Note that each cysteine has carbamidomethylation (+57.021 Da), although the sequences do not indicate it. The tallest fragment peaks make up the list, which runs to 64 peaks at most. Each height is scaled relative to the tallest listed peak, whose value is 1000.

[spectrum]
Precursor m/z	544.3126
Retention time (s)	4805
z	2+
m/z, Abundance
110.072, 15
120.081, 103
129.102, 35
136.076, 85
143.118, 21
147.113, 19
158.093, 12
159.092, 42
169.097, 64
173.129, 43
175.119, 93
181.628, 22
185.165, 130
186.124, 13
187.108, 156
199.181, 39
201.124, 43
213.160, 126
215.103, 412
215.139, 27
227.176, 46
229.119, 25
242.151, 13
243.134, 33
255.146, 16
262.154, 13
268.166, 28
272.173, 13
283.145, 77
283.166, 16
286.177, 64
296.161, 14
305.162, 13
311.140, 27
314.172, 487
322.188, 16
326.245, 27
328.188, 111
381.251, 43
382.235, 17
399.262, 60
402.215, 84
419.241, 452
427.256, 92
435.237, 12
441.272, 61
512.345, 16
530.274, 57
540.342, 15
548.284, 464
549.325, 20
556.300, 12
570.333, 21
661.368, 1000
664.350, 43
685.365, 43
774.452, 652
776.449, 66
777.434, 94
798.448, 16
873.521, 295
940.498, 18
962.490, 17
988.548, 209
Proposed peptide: VDVLLEPFR (secure)
Molecular formula: C51H82N12O14; Calculated monoisotopic mass: 1086.6073 Da; Intensity explained: 84%; Bonds covered: 8 of 8; Neutral mass: 1086.611 Da; Order not shown by the fragments: none
Peak identities:
175.119,y1
322.188,y2
419.241,y3
548.284,y4
661.368,y5
774.452,y6
873.521,y7
988.548,y8
215.103,b2
314.172,b3
427.256,b4
540.342,b5
158.093,y1-17
305.162,y2-17
402.215,y3-17
530.274,y4-18
296.161,b3-18
187.108,a2
286.177,a3
399.262,a4
512.345,a5
185.165,int(VL-28)
199.181,int(LL-28)
213.160,int(VL)
215.139,int(LE-28)
227.176,int(LL)
243.134,int(LE)
326.245,int(VLL)
328.188,int(DVL)
441.272,int(DVLL)
120.081,imm F

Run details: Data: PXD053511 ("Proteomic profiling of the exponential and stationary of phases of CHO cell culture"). The sample was taken from Cricetulus griseus. Cells treated briefly with cycloheximide, pelleted, RIPA lysis with sonication, semi-automated SP3 tryptic digestion; nano-LC C18 (50 cm PepMap) 140 min gradient, Orbitrap Eclipse positive-mode DDA with HCD, Orbitrap MS2. Conditions of this sample: strain: CHO-K1GS (non-antibody producing); material: cell pellet; medium: CD FortiCHO with 4 mM L-glutamine; treatment: cycloheximide before harvest; dose: 100 µg/ml for 5 min; time: 96 h (exponential phase). Digestion enzyme: trypsin. How were the spectra acquired? On Orbitrap Eclipse, using HCD.